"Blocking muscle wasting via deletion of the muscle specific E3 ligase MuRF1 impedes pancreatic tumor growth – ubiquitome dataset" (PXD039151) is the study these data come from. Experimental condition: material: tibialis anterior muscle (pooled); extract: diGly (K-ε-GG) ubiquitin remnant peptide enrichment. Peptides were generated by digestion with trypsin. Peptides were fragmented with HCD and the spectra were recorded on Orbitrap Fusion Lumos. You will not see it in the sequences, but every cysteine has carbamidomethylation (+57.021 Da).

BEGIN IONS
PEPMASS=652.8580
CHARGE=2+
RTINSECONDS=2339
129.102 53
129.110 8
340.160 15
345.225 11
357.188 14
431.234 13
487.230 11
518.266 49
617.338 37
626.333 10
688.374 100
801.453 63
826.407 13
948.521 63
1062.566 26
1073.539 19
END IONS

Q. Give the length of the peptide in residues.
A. The peptide is 11 residues long.

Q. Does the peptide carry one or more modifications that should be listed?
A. Yes, list a diglycine remnant of ubiquitin on K1.

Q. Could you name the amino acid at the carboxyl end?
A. Arginine, written R.

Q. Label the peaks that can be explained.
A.
688.374  b_5
801.453  y_8
948.521  y_9
518.266  y_5
617.338  b_4
1062.566  y_10
340.160  b_2-17
357.188  b_2
431.234  y_4
487.230  b_3-17

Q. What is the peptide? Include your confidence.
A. K(gg)NFIAVSAANR (0.99)

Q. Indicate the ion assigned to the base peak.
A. m/z 688.374 is assigned as b_5, that is, the first 5 residues (KNFIA), charge 1+.